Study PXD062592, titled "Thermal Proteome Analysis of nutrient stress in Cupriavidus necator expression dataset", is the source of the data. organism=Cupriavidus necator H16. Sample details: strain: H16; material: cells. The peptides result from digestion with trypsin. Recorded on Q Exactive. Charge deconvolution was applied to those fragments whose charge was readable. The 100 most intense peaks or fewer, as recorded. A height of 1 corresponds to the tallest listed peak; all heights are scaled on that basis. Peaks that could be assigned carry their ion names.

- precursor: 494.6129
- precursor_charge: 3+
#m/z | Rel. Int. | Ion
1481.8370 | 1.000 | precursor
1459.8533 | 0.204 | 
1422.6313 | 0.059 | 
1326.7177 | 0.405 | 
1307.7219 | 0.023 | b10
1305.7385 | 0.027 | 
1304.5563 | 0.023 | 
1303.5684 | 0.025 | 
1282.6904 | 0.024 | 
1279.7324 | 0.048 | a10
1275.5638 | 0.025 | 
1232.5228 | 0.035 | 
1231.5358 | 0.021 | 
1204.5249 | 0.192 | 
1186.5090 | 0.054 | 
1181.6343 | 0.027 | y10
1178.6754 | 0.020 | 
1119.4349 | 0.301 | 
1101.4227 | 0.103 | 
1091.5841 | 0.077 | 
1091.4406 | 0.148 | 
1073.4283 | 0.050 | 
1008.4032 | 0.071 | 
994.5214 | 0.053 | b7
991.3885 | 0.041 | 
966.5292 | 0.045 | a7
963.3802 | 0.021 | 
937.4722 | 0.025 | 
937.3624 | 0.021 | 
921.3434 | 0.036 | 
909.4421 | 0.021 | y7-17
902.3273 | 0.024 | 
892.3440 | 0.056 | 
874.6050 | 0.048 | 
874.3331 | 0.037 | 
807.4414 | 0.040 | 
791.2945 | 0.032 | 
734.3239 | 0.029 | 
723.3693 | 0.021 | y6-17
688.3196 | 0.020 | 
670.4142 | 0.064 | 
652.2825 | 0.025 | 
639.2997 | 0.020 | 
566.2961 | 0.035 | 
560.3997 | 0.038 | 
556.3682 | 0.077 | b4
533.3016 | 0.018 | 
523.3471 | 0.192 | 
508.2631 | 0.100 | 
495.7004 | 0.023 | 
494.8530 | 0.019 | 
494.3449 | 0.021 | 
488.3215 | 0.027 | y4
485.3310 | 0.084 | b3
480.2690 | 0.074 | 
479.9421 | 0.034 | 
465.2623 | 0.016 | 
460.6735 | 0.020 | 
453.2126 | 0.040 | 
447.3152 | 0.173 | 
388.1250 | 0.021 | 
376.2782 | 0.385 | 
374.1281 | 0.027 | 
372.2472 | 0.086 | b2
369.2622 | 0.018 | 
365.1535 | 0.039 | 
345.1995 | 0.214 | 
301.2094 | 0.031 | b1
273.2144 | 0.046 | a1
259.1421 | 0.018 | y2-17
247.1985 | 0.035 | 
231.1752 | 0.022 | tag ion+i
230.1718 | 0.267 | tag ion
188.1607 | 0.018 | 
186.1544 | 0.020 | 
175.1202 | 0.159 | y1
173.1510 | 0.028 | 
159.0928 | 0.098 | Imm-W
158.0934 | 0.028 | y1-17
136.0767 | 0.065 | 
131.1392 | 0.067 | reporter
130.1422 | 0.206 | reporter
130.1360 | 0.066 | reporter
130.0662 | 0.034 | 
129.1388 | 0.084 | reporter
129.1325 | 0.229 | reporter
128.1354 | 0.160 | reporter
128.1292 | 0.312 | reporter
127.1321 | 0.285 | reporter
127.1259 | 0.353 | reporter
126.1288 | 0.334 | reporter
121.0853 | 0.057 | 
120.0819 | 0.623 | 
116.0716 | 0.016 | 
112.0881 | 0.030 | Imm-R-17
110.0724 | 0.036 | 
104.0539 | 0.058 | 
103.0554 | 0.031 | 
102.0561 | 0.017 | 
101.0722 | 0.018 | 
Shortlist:
1. (+229.16)-AALAWTEVLTR with a sodium ion in place of a proton (+21.982 Da); the site is not settled | weak
Measured neutral mass: 1480.817 Da